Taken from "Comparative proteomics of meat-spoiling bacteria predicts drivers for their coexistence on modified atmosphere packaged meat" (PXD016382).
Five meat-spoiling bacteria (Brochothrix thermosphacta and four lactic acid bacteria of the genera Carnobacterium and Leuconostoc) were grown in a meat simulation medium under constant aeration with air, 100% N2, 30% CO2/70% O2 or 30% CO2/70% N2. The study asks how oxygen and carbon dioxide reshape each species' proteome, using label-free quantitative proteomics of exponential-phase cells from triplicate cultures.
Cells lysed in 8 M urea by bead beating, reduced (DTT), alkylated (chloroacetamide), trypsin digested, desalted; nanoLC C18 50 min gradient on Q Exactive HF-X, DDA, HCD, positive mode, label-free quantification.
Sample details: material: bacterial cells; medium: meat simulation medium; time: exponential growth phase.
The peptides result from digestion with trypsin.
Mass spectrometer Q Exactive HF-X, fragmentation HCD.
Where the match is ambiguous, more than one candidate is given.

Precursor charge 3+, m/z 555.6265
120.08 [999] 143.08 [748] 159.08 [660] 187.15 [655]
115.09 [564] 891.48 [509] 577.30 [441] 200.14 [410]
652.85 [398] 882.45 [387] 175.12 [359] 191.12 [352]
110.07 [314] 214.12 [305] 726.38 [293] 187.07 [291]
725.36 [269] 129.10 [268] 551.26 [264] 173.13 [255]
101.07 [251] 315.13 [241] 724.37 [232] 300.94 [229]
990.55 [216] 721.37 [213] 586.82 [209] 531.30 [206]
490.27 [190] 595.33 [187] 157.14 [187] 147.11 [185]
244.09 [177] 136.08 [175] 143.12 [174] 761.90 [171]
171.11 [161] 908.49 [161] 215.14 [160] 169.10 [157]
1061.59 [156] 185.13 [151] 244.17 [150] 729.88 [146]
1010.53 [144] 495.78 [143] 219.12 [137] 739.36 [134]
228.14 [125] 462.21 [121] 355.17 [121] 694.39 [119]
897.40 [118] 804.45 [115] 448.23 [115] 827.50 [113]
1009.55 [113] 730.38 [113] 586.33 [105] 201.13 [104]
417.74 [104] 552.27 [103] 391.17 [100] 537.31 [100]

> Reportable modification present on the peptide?
Yes, it bears oxidation on M14.

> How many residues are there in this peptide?
16 residues long.

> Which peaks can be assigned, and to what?
  147.11 y1 +K
  448.23 y4 +PM[Oxidation]G
  804.45 y7 +SLR
  891.48 y8 +S
  990.55 y9 +V
  495.78 y9++
  1061.59 y10 +A
  531.30 y10++
  595.33 y11++ +Q
  652.85 y12++ +D
  726.38 y13++ +F
  761.90 y14++ +A
  143.08 b2 +AA
  214.12 b3 +A
  129.10 y1-H2O
  586.33 y11-H2O++
  586.82 y11-NH3++
  115.09 a2
  315.13 internal DQA
  462.21 internal AFDQ
  101.07 imm Q
  120.08 imm F

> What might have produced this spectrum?
AAAFDQAVSSLRPM[Oxidation]GK
Certainty: firm

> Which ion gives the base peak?
The signal at m/z 120.08 is annotated imm F: the immonium ion of phenylalanine.

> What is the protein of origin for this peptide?
Alcohol dehydrogenase (adhP, A0AB35G155, Leuconostoc gelidum), residues 253 to 268 (shared; other genes: 2).

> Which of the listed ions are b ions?
b2 and b3.